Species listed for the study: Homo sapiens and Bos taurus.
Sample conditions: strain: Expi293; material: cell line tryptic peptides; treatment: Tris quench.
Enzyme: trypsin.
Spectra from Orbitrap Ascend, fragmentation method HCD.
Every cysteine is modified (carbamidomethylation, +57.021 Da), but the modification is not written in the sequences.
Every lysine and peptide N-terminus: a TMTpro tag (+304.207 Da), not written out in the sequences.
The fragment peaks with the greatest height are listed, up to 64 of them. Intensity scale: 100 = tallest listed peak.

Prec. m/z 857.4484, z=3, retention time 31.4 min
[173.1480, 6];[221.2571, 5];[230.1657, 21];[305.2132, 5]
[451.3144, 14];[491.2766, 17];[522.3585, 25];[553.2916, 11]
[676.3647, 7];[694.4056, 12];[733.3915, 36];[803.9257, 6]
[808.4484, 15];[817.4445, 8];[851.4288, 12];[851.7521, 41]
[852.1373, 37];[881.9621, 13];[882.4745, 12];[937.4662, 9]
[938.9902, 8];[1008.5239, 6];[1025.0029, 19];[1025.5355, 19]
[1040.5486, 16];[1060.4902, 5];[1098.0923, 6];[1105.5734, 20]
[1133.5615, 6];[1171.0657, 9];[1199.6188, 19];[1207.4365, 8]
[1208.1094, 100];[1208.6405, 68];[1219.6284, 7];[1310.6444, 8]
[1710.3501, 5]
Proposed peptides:
1) ADAGKEGNNPAENGDAK, probability 0.99
PTMs: only the fixed ones
Monoisotopic mass: 2569.3554 Da
Mass error: -12.4 ppm
Explained intensity: 38%
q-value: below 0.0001
Protein match: Non-histone chromosomal protein HMG-17 (HMGN2, P05204)
Organism: Homo sapiens
Neutral mass: 2569.323 Da
Assigned peaks:
- y1, 451.3144
- y2, 522.3585
- y4, 694.4056
- y5, 808.4484
- y7, 1008.5239
- y8, 1105.5734
- y8²⁺, 553.2916
- y9, 1219.6284
- y15²⁺, 1040.5486
- b2, 491.2766
- b8²⁺, 676.3647
- b9²⁺, 733.3915
- b11²⁺, 817.4445
- b12²⁺, 881.9621
- b13²⁺, 938.9902
- b15²⁺, 1025.0029
- whole tag, 305.2132